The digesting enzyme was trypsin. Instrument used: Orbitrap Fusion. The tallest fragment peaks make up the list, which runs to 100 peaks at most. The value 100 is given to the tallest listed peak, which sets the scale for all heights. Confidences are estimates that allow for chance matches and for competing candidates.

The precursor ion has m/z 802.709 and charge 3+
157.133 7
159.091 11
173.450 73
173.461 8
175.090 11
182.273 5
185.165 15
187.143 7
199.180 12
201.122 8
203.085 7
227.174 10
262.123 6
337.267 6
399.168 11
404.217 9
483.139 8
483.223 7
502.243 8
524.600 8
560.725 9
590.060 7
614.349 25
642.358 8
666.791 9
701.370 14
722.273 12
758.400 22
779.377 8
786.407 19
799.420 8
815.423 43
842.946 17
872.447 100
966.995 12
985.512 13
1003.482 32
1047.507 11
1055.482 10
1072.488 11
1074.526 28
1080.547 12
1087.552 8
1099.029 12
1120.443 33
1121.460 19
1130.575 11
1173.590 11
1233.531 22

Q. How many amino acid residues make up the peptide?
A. The peptide is 23 residues long.

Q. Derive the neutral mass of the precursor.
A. Applying (m/z − 1.00728) × 3 yields 2405.105 Da.

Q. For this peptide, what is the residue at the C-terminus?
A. Lysine, symbol K.

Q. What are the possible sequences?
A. AMEEFNPDWIVAMGGGSPIDAAK
How sure: 99%

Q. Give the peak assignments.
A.
ion	m/z
y4+	404.217
y6+	614.349
y7+	701.370
y8+	758.400
y9+	815.423
y10+	872.447
y11+	1003.482
y11++	502.243
y12+	1074.526
y13+	1173.590
b2+	203.085
b6+	722.273
b9+	1120.443
b10+	1233.531
y2-NH3+	201.122
a2+	175.090
internal PDW	399.168
imm(W)	159.091

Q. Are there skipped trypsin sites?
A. It has none.

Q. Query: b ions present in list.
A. b2, b6, b9 and b10.